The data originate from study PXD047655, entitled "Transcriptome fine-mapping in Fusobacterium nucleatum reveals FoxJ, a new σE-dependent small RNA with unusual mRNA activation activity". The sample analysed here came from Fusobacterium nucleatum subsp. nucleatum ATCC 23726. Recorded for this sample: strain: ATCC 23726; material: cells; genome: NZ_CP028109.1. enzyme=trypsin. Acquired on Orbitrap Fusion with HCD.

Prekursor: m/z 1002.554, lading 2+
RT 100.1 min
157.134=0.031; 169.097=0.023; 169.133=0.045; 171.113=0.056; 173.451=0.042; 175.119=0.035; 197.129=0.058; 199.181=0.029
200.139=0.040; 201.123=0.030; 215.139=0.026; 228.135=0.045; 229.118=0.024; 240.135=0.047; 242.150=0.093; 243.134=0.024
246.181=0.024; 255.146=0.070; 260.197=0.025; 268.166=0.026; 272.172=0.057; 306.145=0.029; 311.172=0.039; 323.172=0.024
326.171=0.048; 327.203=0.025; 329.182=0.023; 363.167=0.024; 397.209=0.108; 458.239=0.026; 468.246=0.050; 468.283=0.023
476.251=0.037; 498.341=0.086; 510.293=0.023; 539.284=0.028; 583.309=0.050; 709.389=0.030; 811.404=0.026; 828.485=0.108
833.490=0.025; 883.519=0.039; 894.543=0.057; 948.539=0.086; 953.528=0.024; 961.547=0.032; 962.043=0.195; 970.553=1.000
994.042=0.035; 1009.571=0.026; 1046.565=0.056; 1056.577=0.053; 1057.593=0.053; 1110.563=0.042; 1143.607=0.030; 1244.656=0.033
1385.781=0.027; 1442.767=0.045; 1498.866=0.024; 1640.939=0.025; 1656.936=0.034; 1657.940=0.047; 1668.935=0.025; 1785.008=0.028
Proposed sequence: RTM[Oxidation]TLTNLYPGIEILPR, 90%
Modifications: oxidation on M3
Elemental formula: C89H150N24O26S
Monoisotopic mass: 2003.0874 Da
Bonds covered: 6 of 16
Organism: Fusobacterium nucleatum
Order not fixed by the main ion series: R1-T4, T6-Y9, P10-E13
Annotated peaks: parent-CH4SO²⁺ 970.55, y4 498.34, y2-NH3 255.15, y8 894.54, y2 272.17, b9-CH4SO 1046.57, b13-CH4SO 1442.77, b9 1110.56, parent-NH3²⁺ 994.04, y1 175.12, y12 1385.78, b15-CH4SO 1668.94, y13 1498.87